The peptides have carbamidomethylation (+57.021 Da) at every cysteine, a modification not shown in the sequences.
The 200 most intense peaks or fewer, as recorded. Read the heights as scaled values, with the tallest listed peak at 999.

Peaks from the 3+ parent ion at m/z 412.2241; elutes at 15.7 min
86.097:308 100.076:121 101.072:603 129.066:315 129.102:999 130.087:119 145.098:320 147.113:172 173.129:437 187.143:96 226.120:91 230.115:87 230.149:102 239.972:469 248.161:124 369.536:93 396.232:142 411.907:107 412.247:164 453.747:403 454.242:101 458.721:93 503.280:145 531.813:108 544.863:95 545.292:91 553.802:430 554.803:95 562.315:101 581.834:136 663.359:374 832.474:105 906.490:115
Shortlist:
* GATVDKTVCRK, 0.99
Precursor mass error: +0.4 ppm | Matched intensity: 59% | Bond coverage: 7 of 10 | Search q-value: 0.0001 | Observed mass: 1233.650 Da | Order not fixed by the main ion series: G1-A2, V8-R10
What each peak is: 101.072: a2 | 129.066: b2 | 129.102: y1-H2O | 130.087: y1-NH3 | 147.113: y1 | 230.115: b3 | 230.149: int. KT | 369.536: y9^3 | 396.232: y6^2 | 453.747: y7^2 | 503.280: y8^2 | 545.292: y4-NH3 | 553.802: y9^2 | 562.315: y4 | 663.359: y5 | 906.490: y7

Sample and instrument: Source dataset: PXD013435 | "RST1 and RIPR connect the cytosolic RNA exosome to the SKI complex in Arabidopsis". Organism of origin: Arabidopsis thaliana. Sample details: strain: Col-0; material: flower buds. Digestion protease: trypsin. The instrument was Q Exactive.